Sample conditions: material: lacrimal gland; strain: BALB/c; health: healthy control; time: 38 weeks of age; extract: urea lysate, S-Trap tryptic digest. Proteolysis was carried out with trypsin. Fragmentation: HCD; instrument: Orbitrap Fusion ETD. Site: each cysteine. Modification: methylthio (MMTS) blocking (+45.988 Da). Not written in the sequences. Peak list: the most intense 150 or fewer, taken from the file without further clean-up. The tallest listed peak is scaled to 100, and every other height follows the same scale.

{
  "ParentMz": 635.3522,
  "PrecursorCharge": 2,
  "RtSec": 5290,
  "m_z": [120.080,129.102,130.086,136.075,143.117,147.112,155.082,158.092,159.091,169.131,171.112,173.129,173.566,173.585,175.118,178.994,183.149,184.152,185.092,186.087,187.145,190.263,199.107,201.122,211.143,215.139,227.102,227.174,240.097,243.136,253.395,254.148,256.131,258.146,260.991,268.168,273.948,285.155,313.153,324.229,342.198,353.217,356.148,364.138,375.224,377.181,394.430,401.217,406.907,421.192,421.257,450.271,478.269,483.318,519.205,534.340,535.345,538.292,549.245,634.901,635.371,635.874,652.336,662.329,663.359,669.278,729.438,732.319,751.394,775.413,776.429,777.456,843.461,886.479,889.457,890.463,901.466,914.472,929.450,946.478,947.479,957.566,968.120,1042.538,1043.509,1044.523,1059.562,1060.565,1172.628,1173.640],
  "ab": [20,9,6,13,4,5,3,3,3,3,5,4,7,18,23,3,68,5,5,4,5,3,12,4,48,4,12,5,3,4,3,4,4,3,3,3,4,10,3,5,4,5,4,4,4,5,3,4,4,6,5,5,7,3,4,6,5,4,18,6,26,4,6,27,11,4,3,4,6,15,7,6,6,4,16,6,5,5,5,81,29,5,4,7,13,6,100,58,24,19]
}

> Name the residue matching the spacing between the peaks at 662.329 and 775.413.
Taking the difference yields 113.084, in agreement with leucine or isoleucine (L/I), residue mass 113.084.

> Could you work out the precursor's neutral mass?
It is 1268.690 Da, since (m/z − 1.00728) × 2 gives that value.

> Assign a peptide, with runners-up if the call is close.
PLLGNLLQMDR
Estimated confidence: secure

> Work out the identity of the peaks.
y1	175.118
y4	549.245
y5	662.329
y6	775.413
y7	889.457
y8	946.478
y9	1059.562
b2	211.143
b3	324.229
y1-17	158.092
y8-17	929.450
y9-17	1042.538
b5-17	478.269
a2	183.149
int LG-28	143.117
int LG	171.112
int LL	227.174
int LGN	285.155
a2 isotope	184.152
y7 isotope	890.463
y8 isotope	947.479
y9 isotope	1060.565

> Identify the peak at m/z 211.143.
m/z 211.143 is assigned as b2, that is, the first 2 residues (PL), charge 1+.

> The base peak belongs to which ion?
The peak at m/z 1059.562 comes from y9, that is, the last 9 residues (LGNLLQMDR), charge 1+.

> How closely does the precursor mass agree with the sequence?
Error in ppm: -1.0 (calculated m/z 635.3528).

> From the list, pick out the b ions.
b2 and b3.